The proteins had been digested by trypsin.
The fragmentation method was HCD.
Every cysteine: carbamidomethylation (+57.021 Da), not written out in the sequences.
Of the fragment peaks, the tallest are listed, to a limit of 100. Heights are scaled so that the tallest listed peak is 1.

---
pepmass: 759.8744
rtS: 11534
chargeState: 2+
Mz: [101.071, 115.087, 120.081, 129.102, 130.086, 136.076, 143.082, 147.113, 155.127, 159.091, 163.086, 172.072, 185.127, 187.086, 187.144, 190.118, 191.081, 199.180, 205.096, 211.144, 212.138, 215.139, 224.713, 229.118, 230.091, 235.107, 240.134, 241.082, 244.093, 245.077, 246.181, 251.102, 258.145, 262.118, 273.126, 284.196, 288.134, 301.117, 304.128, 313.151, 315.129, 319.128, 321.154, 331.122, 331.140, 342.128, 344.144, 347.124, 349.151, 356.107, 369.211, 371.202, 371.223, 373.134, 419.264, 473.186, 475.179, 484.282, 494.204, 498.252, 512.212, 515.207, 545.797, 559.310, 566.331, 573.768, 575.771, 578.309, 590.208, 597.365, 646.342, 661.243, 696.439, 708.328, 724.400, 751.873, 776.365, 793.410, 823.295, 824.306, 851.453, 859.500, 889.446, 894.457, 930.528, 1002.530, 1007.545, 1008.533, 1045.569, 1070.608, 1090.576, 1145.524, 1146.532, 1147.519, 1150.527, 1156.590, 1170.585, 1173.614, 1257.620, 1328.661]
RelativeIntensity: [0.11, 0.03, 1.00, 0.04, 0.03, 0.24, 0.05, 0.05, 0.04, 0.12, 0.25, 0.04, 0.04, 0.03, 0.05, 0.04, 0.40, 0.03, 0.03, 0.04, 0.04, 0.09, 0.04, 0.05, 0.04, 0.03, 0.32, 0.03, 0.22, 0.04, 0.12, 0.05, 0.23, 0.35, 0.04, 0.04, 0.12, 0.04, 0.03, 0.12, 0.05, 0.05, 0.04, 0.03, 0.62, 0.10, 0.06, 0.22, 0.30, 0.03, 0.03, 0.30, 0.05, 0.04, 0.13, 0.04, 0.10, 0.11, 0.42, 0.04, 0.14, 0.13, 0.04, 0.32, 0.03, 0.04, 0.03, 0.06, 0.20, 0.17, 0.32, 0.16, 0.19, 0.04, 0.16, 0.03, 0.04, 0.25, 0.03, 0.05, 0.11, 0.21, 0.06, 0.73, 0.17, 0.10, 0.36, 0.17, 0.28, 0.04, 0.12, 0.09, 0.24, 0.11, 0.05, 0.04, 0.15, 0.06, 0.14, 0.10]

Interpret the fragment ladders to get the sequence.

For the precursor at m/z 759.8744 in charge state 2+, the neutral mass is 1517.734 Da.

y ladder (C-terminus first), start = water + proton (19.018):
y1 147.113: +128.095 = K
y2 246.181: +99.068 = V
y? 559.310: +313.129 = residues left unassigned
y? 646.342: +87.032 = S
y? 793.410: +147.068 = F
y? 894.457: +101.047 = T
y? 1007.545: +113.088 = L/I
y? 1328.661: +321.116 = residues left unassigned
Intact peptide (MH+) less the final y ion: 190.08 = F with the terminal +43.01

Start at 1.007 (a proton) and follow the b series from the N-terminus:
b1 191.081: +190.074 = F with the terminal +43.01
b2 262.118: +71.037 = A
b3 349.151: +87.033 = S
b4 512.212: +163.061 = Y

Combined: (+43.01)-FASYLTFS<313.129>VK. These steps give only the mass of each gap. L is written for L/I.

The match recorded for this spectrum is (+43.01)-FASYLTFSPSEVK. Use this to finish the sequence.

PSE weighs 313.127, for the gap of 313.129.
Whole peptide: calculated 1517.740 Da, measured 1517.734.

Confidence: good, 90%
Ion assignments: 120.081 (imm F), 129.102 (y1-H2O), 130.086 (y1-NH3), 136.076 (imm Y), 147.113 (y1), 163.086 (a1), 187.144 (int(LT-CO)), 191.081 (b1), 215.139 (int(LT)), 229.118 (int(EV)), 235.107 (int(FS)), 246.181 (y2), 251.102 (int(SY)), 262.118 (b2), 321.154 (a3), 331.140 (b3-H2O), 349.151 (b3), 494.204 (b4-H2O), 512.212 (b4), 559.310 (y5), 646.342 (y6), 708.328 (b6-H2O), 793.410 (y7), 894.457 (y8), 1007.545 (y9), 1257.620 (y11), 1328.661 (y12)